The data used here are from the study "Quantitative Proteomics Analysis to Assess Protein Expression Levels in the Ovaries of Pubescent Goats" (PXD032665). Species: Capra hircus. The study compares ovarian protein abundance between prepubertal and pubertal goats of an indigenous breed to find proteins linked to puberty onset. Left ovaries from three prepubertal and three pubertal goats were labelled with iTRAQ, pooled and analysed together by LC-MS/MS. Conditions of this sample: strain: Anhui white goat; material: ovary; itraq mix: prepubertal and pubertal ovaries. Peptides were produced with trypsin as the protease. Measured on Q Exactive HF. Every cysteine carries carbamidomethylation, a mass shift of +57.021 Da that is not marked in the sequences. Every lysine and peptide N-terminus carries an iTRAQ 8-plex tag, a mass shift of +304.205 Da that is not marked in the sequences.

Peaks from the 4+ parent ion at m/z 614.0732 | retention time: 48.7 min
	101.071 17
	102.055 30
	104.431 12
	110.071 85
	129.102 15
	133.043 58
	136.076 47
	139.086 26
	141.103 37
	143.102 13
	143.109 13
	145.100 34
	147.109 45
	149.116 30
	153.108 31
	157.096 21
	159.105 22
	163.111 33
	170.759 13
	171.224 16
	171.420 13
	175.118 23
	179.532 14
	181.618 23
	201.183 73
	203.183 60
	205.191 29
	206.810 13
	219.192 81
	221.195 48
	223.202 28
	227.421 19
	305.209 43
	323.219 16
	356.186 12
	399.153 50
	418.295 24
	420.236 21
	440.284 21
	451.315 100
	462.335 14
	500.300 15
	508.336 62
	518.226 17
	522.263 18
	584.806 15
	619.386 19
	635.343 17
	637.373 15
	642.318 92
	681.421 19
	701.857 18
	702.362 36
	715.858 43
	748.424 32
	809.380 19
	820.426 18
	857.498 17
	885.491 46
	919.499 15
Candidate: CGILHPGEDFLCLEGK, probability 65% or CGIIHPGEDFLCLEGK, probability 35%
These differ only by I and L, which have the same mass.
Neutral mass: 2452.264 Da
Ions assigned, taking the likeliest candidate:
ion	m/z
imm. E	102.06
imm. H	110.07
imm. C(cam)	133.04
tag ion	305.21
y1+	451.32
y2+	508.34
b2+	522.26
b8++	584.81
b3+	635.34
y3+	637.37
b9++	642.32
b10++	715.86
b4+	748.42
b5+	885.49